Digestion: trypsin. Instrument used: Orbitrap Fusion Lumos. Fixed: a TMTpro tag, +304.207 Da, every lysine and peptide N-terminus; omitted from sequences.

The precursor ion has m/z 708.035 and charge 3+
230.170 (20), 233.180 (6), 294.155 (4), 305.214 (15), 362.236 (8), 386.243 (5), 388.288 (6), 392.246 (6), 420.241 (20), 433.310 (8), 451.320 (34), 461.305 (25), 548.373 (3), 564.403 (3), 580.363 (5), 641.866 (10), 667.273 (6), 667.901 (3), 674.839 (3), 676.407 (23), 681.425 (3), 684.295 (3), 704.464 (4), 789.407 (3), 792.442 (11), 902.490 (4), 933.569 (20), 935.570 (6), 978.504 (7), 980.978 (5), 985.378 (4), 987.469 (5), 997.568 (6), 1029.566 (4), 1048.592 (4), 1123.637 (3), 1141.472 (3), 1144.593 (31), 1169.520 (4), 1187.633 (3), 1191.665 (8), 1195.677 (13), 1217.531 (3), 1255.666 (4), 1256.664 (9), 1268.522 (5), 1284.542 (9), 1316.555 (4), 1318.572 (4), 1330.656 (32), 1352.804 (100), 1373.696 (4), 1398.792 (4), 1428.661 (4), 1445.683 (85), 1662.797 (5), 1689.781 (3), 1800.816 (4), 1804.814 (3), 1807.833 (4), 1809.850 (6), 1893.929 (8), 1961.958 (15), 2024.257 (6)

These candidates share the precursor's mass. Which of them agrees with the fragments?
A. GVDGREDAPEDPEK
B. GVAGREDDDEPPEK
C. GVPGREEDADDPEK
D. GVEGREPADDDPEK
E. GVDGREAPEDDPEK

Select C (GVPGREEDADDPEK).

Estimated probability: 99%
What each peak is:
- b11, 1445.683
- y1, 451.320
- b10, 1330.656
- b8, 1144.593
- b2, 461.305
- tag ion, 305.214
- y4, 792.442
- b1, 362.236
- a2, 433.310
- y6, 978.504
- y2, 580.363
- b5++, 386.243
- b7, 1029.566
- b11-NH3, 1428.661
- internal PGREED, 684.295